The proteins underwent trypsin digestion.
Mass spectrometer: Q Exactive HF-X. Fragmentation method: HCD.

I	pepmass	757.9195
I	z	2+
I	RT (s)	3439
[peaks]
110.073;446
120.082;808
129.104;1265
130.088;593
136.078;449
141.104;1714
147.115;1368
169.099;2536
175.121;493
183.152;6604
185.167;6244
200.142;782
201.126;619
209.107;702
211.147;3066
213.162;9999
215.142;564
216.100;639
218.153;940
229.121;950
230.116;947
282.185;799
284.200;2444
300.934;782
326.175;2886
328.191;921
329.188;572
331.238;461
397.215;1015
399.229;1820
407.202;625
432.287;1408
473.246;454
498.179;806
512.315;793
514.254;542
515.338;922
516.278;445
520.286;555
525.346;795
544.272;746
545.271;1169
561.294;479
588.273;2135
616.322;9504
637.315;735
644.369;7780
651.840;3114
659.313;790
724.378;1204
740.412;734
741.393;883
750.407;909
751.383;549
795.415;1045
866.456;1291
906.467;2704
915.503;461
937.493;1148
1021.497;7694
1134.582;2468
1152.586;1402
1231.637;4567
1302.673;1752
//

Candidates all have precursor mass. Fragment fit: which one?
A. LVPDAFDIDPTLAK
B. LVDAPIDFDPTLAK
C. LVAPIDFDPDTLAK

C; LVAPIDFDPDTLAK. Matched b and y ions per candidate: 8 for A, 12 for B and 14 for C.

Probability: 99%
What each peak is:
213.162	b2
616.322	y11^2
644.369	y6
1021.497	y9
183.152	int. PI-28
185.167	a2
1231.637	y11
651.840	y12^2
211.147	int. PI
326.175	int. PID
906.467	y8
169.099	int. AP
1134.582	y10
284.200	b3
588.273	int. PIDFD
1302.673	y12
141.104	int. AP-28
432.287	y4
147.115	y1
129.104	y1-18
397.215	int. APID
229.121	int. ID
218.153	y2
741.393	y7-18
120.082	imm F
282.185	int. API
200.142	y2-18
201.126	y2-17
130.088	y1-17
215.142	int. TL
331.238	y3
473.246	int. PIDF
Probable second peptide in the scan: AHASNVGIASNVSQAAAGFLMEK (3+, m/z 758.39): b2 209.107, y3 407.202, y4 520.286, b7 637.315, y6 724.378, y7 795.415, y8 866.456, y9 937.493, y11 1152.586